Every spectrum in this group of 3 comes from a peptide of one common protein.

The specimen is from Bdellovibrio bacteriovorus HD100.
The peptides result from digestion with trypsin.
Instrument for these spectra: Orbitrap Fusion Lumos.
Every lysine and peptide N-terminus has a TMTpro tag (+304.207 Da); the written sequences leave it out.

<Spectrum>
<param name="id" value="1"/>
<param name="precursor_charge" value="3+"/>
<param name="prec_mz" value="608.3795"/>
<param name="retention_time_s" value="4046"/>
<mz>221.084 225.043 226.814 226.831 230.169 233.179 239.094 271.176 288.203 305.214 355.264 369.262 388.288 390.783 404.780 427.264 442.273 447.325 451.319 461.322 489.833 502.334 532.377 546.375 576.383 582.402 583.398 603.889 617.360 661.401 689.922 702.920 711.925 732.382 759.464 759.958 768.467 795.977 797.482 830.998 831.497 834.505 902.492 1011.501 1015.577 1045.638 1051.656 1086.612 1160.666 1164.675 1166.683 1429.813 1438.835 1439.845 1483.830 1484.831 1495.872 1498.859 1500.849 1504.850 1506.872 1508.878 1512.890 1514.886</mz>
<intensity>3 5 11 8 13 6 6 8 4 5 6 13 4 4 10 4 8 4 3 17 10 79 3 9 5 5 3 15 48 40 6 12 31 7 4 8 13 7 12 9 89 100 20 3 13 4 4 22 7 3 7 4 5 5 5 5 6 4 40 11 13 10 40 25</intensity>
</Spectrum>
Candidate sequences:
- KALGIDDTLIR, almost certain, 99%
Ion assignments: 288.203 [y2]; 502.334 [y4]; 617.360 [y5]; 732.382 [y6]; 902.492 [y8]; 1015.577 [y9]; 1086.612 [y10]; 369.262 [b1++]; 404.780 [b2++]; 461.322 [b3++]; 489.833 [b4++]; 546.375 [b5++]; 603.889 [b6++]; 661.401 [b7++]; 711.925 [b8++]; 768.467 [b9++]; 271.176 [y2-NH3]; 702.920 [b8-H2O++]; 759.464 [b9-H2O++]; 759.958 [b9-NH3++]; 305.214 [cleaved tag]

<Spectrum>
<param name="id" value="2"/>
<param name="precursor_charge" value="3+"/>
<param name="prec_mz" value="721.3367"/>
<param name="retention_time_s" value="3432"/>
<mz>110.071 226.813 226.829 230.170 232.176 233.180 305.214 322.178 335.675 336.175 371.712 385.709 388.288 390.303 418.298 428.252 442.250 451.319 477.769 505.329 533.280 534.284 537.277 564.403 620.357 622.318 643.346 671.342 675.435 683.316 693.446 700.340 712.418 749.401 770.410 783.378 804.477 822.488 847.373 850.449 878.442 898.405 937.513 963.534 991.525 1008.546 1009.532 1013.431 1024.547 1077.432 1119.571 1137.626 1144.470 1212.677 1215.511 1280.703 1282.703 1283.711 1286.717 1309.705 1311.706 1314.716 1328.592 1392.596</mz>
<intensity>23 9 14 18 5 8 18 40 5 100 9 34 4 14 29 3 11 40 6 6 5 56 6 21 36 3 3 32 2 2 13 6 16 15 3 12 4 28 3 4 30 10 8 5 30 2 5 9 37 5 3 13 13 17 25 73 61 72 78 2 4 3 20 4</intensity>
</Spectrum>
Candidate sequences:
- GGDHVIAMDDM(ox)YGGTFR, almost certain, 99%
Ion assignments: 537.277 [y5]; 700.340 [y6]; 847.373 [y7]; 1077.432 [y9]; 1392.596 [y12]; 534.284 [b3]; 671.342 [b4]; 336.175 [b4++]; 770.410 [b5]; 385.709 [b5++]; 442.250 [b6++]; 477.769 [b7++]; 683.316 [y6-NH3]; 783.378 [y7-CH4SO]; 898.405 [y8-CH4SO]; 1013.431 [y9-CH4SO]; 1144.470 [y10-CH4SO]; 1215.511 [y11-CH4SO]; 1328.592 [y12-CH4SO]; 643.346 [a4]; 110.071 [immonium H]; 305.214 [cleaved tag]
Probably co-isolated: LSDEELK, 2+, precursor 721.42. Ions: 451.319 [y1]; 505.329 [b2]; 564.403 [y2]; 620.357 [b3]; 693.446 [y3]; 749.401 [b4]; 822.488 [y4]; 878.442 [b5]; 937.513 [y5]; 991.525 [b6]; 1024.547 [y6]

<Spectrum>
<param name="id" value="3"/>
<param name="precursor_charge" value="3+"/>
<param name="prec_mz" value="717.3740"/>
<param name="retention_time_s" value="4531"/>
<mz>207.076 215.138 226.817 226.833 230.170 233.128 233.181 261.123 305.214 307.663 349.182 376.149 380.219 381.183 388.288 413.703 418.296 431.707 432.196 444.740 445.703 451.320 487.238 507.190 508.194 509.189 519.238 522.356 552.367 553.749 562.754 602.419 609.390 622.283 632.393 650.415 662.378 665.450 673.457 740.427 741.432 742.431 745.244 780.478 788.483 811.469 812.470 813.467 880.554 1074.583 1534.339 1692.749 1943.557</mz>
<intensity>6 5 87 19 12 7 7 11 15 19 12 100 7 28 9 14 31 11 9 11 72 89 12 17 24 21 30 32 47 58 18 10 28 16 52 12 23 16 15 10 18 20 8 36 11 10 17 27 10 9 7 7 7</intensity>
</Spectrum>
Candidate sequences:
- HDGM(ox)EFSFVDLTK, almost certain, 99%
Ion assignments: 451.320 [y1]; 552.367 [y2]; 665.450 [y3]; 780.478 [y4]; 307.663 [b3++]; 381.183 [b4++]; 445.703 [b5++]; 519.238 [b6++]; 562.754 [b7++]; 553.749 [b7-H2O++]; 305.214 [cleaved tag]

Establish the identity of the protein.
Cystathionine gamma-lyase (metB, Q6MGX4).

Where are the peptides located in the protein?
GGDHVIAMDDMYGGTFR (94-110), HDGMEFSFVDLTK (118-130), KALGIDDTLIR (355-365).

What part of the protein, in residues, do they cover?
In residues: 41 of 387, or 11%.